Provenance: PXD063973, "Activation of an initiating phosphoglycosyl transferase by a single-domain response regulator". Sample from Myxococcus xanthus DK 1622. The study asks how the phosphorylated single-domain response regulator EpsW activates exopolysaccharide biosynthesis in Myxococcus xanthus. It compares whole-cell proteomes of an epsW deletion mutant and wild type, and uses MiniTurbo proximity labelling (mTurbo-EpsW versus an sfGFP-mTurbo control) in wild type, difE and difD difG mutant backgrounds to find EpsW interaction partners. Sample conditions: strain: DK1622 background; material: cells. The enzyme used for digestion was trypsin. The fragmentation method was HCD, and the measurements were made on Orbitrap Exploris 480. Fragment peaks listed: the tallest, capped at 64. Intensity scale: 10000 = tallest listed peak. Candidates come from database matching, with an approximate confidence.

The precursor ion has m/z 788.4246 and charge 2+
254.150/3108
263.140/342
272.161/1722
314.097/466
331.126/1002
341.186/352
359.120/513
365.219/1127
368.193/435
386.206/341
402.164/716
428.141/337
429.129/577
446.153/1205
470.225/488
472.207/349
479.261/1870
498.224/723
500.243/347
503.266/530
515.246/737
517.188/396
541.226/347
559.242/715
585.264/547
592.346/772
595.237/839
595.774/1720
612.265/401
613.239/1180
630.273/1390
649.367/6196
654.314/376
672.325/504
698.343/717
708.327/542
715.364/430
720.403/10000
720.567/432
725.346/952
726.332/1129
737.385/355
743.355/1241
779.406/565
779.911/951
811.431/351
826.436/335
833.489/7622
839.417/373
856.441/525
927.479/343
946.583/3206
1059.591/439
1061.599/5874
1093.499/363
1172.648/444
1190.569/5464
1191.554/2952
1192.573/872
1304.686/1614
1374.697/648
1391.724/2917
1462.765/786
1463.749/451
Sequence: LASNEDLLAGLNFAK (confident, 99%)
Elemental formula: C70H114N18O23
Theoretical neutral mass: 1574.8304 Da
Error: +2.7 ppm
Share of listed intensity explained: 68%
Species: Myxococcus xanthus
Termini: one end was not made by the enzyme
Order not fixed by the main ion series: F13-K15
Fragment annotation: 720.403 (y7+), 833.489 (y8+), 649.367 (y6+), 1061.599 (y10+), 254.150 (b3-H2O+), 1391.724 (y13+), 479.261 (y4+), 272.161 (b3+), 1304.686 (y12+), 630.273 (b6+), 743.355 (b7+), 446.153 (int. SNED), 726.332 (b7-NH3+), 365.219 (y3+), 331.126 (int. SNE), 725.346 (b7-H2O+), 779.911 (parent-NH3++), 1462.765 (y14+), 592.346 (y5+), 515.246 (b5+), 498.224 (b5-NH3+), 402.164 (int. ASNE), 1374.697 (y13-NH3+), 856.441 (b8+), 359.120 (int. NED), 368.193 (b4-H2O+), 715.364 (a7+), 612.265 (b6-H2O+), 839.417 (b8-NH3+), 472.207 (int. NEDL), 927.479 (b9+), 386.206 (b4+)